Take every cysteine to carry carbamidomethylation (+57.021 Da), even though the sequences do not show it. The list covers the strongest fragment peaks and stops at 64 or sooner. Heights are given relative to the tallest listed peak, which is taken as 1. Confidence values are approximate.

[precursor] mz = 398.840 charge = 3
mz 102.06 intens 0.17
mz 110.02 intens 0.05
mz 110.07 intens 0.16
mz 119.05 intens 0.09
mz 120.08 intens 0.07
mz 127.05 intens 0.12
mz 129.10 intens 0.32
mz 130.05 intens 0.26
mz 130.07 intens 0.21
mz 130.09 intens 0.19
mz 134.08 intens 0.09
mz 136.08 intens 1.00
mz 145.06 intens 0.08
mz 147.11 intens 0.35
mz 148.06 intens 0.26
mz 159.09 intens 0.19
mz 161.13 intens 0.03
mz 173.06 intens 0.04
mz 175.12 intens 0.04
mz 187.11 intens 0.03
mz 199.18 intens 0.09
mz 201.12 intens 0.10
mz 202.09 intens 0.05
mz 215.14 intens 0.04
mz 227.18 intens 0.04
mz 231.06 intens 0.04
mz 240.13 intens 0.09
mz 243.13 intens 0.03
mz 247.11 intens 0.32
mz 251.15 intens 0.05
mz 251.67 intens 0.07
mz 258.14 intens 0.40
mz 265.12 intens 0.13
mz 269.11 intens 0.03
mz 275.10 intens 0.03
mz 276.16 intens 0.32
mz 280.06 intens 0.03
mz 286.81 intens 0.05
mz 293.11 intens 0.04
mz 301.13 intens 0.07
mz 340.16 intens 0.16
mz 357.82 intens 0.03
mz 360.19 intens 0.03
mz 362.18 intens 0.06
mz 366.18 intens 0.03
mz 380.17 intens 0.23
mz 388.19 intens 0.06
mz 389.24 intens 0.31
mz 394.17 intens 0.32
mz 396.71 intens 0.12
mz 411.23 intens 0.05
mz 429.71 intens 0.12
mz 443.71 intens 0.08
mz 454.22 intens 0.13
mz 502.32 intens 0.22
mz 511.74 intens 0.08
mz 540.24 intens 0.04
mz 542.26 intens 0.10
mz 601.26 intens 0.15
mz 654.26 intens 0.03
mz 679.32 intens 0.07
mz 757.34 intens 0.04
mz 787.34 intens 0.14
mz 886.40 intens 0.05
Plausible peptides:
1. DGN[+0.9840]DLHMTYK (confidence 0.99)
Matched intensity: 35% | Cleavages seen: 8 of 9 | Protein match: DnaJ homolog subfamily A member 2 (DNAJA2, O60884) | Residues: 263-272
Matched peaks: 110.07 (immonium H) | 129.10 (y(1)-H2O) | 130.09 (y(1)-NH3) | 136.08 (immonium Y) | 145.06 (a(2)) | 147.11 (y(1)) | 173.06 (b(2)) | 340.16 (y(5)(2+)) | 366.18 (internal DLH) | 396.71 (y(6)(2+)) | 411.23 (y(3)) | 454.22 (y(7)(2+)) | 511.74 (y(8)(2+)) | 540.24 (y(9)(2+)) | 542.26 (y(4)) | 679.32 (y(5))

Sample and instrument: Source species: Homo sapiens. Experimental condition: material: prostate tissue, formalin-fixed paraffin-embedded; method: Super-SILAC spike-in standard, SAX fractionation, Q Exactive; extract: whole cell protein extract, FASP digest. The sample was digested using trypsin. Note that fragmentation was by HCD.